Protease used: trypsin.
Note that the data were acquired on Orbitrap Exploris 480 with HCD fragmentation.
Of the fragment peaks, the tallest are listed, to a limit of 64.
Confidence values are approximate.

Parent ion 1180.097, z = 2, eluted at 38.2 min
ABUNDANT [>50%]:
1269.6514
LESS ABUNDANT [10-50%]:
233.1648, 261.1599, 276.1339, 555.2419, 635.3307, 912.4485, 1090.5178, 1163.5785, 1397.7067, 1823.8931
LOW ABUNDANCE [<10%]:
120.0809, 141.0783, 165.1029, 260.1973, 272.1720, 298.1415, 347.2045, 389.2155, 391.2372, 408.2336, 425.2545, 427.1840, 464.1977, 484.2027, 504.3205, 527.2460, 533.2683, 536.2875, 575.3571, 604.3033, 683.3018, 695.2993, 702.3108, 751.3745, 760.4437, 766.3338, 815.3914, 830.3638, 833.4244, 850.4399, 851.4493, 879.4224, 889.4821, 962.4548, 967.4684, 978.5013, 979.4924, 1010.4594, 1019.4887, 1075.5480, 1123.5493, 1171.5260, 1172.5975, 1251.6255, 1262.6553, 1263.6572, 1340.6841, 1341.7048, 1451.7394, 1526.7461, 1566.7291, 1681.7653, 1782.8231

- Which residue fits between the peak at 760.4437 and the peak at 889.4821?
  A residue mass of 129.0426, that of glutamate (E), matches the observed gap of 129.0384.

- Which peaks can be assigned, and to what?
  260.1973 -> y2 +IK, 391.2372 -> y3 +M, 504.3205 -> y4 +L, 575.3571 -> y5 +A, 760.4437 -> y8 +GGA, 889.4821 -> y9 +E, 1075.5480 -> y11 +GE, 1172.5975 -> y12 +P, 1269.6514 -> y13 +P, 635.3307 -> y13++, 1340.6841 -> y14 +A, 1397.7067 -> y15 +G, 1526.7461 -> y16 +E, 1823.8931 -> y19 +PAE, 912.4485 -> y19++, 261.1599 -> b2 +FI, 408.2336 -> b3 +F, 536.2875 -> b4 +Q, 833.4244 -> b7 +PAE, 962.4548 -> b8 +E, 1019.4887 -> b9 +G, 1090.5178 -> b10 +A, 1251.6255 -> y13-H2O, 967.4684 -> y20-H2O++, 233.1648 -> a2, 276.1339 -> internal FQ, 298.1415 -> internal PAE, 389.2155 -> internal IFQ, 427.1840 -> internal PAEE, 484.2027 -> internal PAEEG, 555.2419 -> internal PAEEGA, 120.0809 -> F immonium

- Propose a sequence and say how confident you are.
  FIFQPAEEGAPPGEEGGAALMIK - 0.90
Apparently also in the isolation window: FAMNLTDDGMVGQQVFAGEATR (2+), giving 347.2045 -> y3, 464.1977 -> b4, 533.2683 -> y5, 604.3033 -> y6, 751.3745 -> y7, 850.4399 -> y8, 978.5013 -> y9, 1163.5785 -> y11, 1262.6553 -> y12